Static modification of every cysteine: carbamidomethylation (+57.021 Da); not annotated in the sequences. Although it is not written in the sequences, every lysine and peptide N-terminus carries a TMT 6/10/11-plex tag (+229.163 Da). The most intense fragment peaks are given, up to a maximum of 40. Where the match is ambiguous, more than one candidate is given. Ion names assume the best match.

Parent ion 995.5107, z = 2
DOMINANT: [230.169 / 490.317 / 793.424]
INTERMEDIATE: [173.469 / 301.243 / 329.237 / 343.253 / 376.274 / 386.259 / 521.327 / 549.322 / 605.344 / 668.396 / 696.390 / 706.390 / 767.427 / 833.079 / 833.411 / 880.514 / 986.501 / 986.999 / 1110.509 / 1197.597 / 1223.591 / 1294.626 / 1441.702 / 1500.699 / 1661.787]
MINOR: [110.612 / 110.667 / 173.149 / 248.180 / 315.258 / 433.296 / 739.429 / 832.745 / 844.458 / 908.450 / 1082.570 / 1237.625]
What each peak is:
* 230.169 = tag ion
* 301.243 = a1
* 329.237 = b1
* 376.274 = y1
* 386.259 = b2
* 490.317 = y2
* 521.327 = a3
* 549.322 = b3
* 605.344 = y3
* 668.396 = a4
* 696.390 = b4
* 706.390 = y4
* 739.429 = a5
* 767.427 = b5
* 793.424 = y5
* 880.514 = b6
* 908.450 = y6
* 986.501 = precursor-18^2
* 986.999 = precursor-17^2
* 1082.570 = b8
* 1110.509 = y8
* 1197.597 = b9
* 1223.591 = y9
* 1294.626 = y10
* 1441.702 = y11
* 1500.699 = b12
* 1661.787 = y13
Sequence: VGYFALDSDSTDNK
Assignment confidence: 0.99
Close rivals: none
PTMs: only the fixed ones | Chemical formula: C82[13C]8H138N18[15N]2O30 | Calculated monoisotopic mass: 1989.0097 Da | Explained intensity: 85% | Backbone bonds with an ion: 12 of 13 | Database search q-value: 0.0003 | Protein match: glutamine--tRNA ligase (CTHT_0030930, G0S470) | Location: 626-639 | Organism: Chaetomium thermophilum | Precursor neutral mass: 1989.007 Da | Order not shown by the fragments: D7-S8

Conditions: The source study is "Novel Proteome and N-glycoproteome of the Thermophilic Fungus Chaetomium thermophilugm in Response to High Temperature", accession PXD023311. The sample derives from Thermochaetoides thermophila. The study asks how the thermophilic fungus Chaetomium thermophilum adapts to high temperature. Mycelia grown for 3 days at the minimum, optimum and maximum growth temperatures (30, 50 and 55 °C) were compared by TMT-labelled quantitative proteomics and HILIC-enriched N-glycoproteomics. Conditions of this sample: strain: CGMCC 3.17990; material: mycelium; medium: CCM medium; time: 3 days growth; temperature: 30, 50 and 55 °C mixed in one TMT set; fraction: 13. Proteolysis: trypsin. How were the spectra acquired? On Q Exactive Plus, using HCD.